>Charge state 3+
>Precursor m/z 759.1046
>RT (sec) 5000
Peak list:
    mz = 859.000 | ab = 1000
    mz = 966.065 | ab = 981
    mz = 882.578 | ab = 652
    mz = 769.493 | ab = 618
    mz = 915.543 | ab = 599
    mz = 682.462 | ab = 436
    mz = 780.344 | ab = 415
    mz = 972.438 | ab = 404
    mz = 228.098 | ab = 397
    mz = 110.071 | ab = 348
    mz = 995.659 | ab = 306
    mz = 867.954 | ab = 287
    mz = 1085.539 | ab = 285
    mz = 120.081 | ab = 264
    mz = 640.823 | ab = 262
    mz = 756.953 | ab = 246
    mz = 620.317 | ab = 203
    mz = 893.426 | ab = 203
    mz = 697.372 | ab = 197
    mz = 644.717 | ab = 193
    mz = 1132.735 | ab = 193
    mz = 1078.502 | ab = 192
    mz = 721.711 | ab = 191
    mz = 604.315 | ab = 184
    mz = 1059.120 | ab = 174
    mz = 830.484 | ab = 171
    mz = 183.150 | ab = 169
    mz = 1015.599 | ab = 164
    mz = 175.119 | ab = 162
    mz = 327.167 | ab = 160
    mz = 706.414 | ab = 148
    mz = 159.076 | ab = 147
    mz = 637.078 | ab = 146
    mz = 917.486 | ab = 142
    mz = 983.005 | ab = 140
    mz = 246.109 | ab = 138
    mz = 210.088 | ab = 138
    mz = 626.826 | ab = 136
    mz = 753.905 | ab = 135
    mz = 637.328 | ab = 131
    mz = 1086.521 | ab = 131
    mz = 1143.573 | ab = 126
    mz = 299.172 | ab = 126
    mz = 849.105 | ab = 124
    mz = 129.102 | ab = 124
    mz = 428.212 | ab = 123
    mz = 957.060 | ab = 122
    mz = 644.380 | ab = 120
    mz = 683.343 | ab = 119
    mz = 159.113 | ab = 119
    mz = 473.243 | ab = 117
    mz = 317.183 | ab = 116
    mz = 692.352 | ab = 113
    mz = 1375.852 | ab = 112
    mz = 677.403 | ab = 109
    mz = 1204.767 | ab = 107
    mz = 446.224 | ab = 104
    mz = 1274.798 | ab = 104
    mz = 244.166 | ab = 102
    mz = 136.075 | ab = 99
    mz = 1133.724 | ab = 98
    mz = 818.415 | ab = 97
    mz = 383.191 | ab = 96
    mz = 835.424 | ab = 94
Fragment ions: 110.071 (immonium H) | 120.081 (immonium F) | 159.076 (b2) | 175.119 (y1) | 228.098 (b3-H2O) | 246.109 (b3) | 327.167 (b4-H2O) | 428.212 (b5-H2O) | 446.224 (b5) | 640.823 (b13^2) | 677.403 (y19^3) | 682.462 (y6) | 697.372 (b14^2) | 706.414 (y20^3) | 753.905 (b15^2) | 756.953 (y14^2) | 769.493 (y7) | 830.484 (y15^2) | 859.000 (y16^2) | 882.578 (y8) | 915.543 (y17^2) | 957.060 (y18-H2O^2) | 966.065 (y18^2) | 995.659 (y9) | 1015.599 (y19^2) | 1059.120 (y20^2) | 1143.573 (b12) | 1274.798 (y12) | 1375.852 (y13)
Putative peptide: ASSVTLGFHTAAHLLSPLALLR
Confidence: very strong
Lower-ranked matches: -
Calculated mass: 2274.2848 Da | Explained intensity: 60% | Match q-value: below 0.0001 | Source protein: Major facilitator superfamily domain-containing protein 10 (Mfsd10, Q9D2V8) | Taxon: Mus musculus | Order not shown by the fragments: A1-S2, P17-L21

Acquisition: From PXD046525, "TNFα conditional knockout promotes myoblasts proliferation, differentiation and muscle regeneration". The sample was prepared from Mus musculus. Experimental condition: material: primary myoblasts; genotype: floxed control (Tnf flox); time: 2 days differentiation; extract: nuclear protein fraction. The enzyme used for digestion was trypsin. How were the spectra acquired? On Orbitrap Exploris 480, using HCD.